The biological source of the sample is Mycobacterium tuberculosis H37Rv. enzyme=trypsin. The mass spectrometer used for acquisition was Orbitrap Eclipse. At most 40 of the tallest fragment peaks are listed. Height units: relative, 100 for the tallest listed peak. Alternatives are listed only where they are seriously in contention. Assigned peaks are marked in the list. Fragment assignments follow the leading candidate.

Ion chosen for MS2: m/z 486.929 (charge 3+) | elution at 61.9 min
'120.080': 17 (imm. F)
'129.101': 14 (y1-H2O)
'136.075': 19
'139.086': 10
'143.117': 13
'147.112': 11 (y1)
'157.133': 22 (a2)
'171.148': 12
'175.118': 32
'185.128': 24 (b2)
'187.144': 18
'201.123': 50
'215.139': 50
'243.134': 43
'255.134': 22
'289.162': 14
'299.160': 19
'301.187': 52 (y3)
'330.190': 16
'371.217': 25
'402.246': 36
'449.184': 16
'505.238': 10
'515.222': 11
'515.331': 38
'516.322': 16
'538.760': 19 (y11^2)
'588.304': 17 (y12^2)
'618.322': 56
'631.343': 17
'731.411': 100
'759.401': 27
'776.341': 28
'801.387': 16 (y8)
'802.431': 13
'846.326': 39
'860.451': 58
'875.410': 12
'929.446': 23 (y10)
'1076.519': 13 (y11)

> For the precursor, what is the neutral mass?
1457.765 Da, obtained as 3 × (m/z − 1.00728).

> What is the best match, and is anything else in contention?
LAVVFGAGGDRDPGK (prob. 99%)

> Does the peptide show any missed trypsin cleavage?
1 found, after R11.

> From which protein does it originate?
UDP-N-acetylmuramoyl-L-alanyl-D-glutamate--2,6-diaminopimelate ligase (murE, P9WJL3), residues 414 to 428.

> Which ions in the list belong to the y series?
y1, y3, y8, y10, y11 and y12.

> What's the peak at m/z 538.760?
You are looking at y11^2 at m/z 538.760, which corresponds to the last 11 residues (FGAGGDRDPGK), charge 2+.